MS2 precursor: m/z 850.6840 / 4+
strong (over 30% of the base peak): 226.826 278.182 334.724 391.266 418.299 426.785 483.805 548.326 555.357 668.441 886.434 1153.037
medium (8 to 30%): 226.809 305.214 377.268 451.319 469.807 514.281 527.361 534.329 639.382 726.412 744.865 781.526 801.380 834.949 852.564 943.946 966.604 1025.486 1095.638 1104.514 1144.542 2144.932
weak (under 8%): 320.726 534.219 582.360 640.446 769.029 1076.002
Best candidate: no confident match

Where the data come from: Protease: trypsin. Analysis was carried out on Orbitrap Fusion Lumos.